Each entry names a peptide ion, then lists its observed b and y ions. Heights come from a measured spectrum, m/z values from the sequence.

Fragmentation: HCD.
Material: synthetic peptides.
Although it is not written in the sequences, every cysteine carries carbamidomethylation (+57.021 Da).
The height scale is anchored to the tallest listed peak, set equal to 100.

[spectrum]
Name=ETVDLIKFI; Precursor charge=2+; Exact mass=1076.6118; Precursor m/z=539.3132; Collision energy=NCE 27
MZ  I  Annotation
132.102  28  y1
231.098  30  b2
279.170  53  y2
317.220  2  y5 2+
330.166  2  b3
407.265  100  y3
424.268  7  y7 2+
445.193  9  b4
520.349  49  y4
558.277  13  b5
633.433  30  y5
671.361  9  b6
748.460  79  y6
799.456  3  b7
847.529  37  y7
946.524  14  b8
948.576  5  y8

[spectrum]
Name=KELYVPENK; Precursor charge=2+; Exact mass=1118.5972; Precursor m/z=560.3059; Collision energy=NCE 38
MZ  I  Annotation
147.113  7  y1
244.129  12  y4 2+
258.145  8  b2
261.156  40  y2
371.229  5  b3
390.198  5  y3
487.251  100  y4
534.292  6  b4
586.320  13  y5
633.361  13  b5
749.383  5  y6
859.456  2  b7
862.467  7  y7
991.509  3  y8

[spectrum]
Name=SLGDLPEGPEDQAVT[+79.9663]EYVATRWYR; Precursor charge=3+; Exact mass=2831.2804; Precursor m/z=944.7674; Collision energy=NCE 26
MZ  I  Annotation
201.123  6  b2
258.145  2  b3
373.172  15  b4
486.256  17  b5
712.351  1  b7
769.373  2  b8
919.417  2  y14 2+
1032.465  10  y16 2+
1060.975  17  y17 2+
1174.023  100  y19 2+
1230.565  6  y20 2+
1316.589  7  y22 2+

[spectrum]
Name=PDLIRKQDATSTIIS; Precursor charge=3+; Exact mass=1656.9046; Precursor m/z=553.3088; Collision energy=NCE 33
MZ  I  Annotation
106.050  49  y1
213.087  35  b2
219.134  63  y2
298.182  3  b5 2+
326.171  28  b3
439.255  7  b4
483.772  7  b8 2+
519.291  10  b9 2+
520.298  3  y5
569.814  28  b10 2+
595.356  13  b5
613.330  19  b11 2+
663.854  100  b12 2+
692.383  7  y7
720.396  47  b13 2+
851.510  7  b7
966.537  11  b8
1037.574  9  b9
1138.621  5  b10

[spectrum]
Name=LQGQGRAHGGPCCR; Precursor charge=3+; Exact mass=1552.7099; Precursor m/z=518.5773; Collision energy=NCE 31
MZ  I  Annotation
242.150  8  b2
296.620  1  y4 2+
424.728  2  b8 2+
564.251  6  y10 2+
592.233  1  y4
628.280  4  y11 2+
649.254  2  y5
656.791  100  y12 2+
706.276  6  y6
720.820  20  y13 2+

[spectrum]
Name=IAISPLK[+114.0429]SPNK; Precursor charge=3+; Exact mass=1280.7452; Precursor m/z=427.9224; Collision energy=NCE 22
MZ  I  Annotation
147.113  3  y1
185.128  45  b2
223.124  1  y4 2+
261.156  3  y2
298.213  4  b3
344.193  10  y5 2+
358.208  16  y3
385.245  11  b4
400.735  1  y6 2+
419.263  4  b7 2+
445.241  49  y4
449.261  100  y7 2+
462.779  1  b8 2+
482.297  13  b5
492.777  60  y8 2+
549.319  49  y9 2+
584.838  46  y10 2+
595.381  5  b6
687.378  37  y5
800.462  5  y6
897.515  26  y7
984.547  15  y8

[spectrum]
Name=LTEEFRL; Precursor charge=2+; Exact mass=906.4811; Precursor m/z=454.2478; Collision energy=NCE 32
MZ  I  Annotation
132.102  2  y1
215.139  15  b2
288.203  7  y2
435.271  37  y3
564.314  37  y4
693.357  100  y5
776.394  6  b6
794.404  88  y6